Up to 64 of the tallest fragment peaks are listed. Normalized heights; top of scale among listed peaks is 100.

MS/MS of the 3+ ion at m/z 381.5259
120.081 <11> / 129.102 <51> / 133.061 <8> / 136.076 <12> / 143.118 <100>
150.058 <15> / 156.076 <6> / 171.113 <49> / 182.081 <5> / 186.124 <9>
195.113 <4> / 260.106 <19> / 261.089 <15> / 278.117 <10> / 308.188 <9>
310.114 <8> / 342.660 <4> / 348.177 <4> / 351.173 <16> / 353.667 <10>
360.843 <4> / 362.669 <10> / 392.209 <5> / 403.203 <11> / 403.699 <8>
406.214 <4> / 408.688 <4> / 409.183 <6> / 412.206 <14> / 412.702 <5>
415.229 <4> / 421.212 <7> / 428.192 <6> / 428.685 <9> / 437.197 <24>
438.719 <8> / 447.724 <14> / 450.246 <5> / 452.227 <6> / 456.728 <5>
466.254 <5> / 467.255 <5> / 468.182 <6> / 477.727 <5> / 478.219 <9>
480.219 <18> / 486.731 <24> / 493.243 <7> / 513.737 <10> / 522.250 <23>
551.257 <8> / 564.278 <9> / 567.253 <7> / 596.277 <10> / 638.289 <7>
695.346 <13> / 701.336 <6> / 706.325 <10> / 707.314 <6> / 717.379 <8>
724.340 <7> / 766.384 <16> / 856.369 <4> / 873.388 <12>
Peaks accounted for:
  150.058 y1 +M
  278.117 y2 +Q
  406.214 y3 +K
  493.243 y4 +S
  564.278 y5 +A
  701.336 y6 +H
  351.173 y6(2+)
  408.688 y7(2+) +D
  873.388 y8 +G
  437.197 y8(2+)
  486.731 y9(2+) +V
  522.250 y10(2+) +A
  171.113 b2 +VA
  260.106 y2-H2O
  261.089 y2-NH3
  342.660 y6-NH3(2+)
  856.369 y8-NH3
  428.192 y8-H2O(2+)
  428.685 y8-NH3(2+)
  477.727 y9-H2O(2+)
  478.219 y9-NH3(2+)
  513.737 y10-NH3(2+)
  143.118 a2
  310.114 GDH internal
  409.183 VGDH internal
  415.229 ASKQ internal
Plausible peptides:
1. VAVGDHASKQM (near certain, 99%)
Error: +0.8 ppm
Explained intensity: 53%
Protein match: Aspartate--tRNA ligase, cytoplasmic (DARS1, P14868)
Protein's organism: Homo sapiens
Cleavage: one end was not made by the enzyme

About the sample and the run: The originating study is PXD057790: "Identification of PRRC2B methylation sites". The sample analysed here came from Homo sapiens. The study asks whether arginines in the RG-rich regions of the human RNA-binding protein PRRC2B are methylated. HA-tagged PRRC2B was immunoprecipitated from transfected HEK 293T cells, digested with chymotrypsin and analysed by LC-MS/MS to map methylated arginines. Recorded for this sample: strain: HEK 293T; extract: chymotrypsin digest. enzyme=chymotrypsin. Setup: Q Exactive, HCD.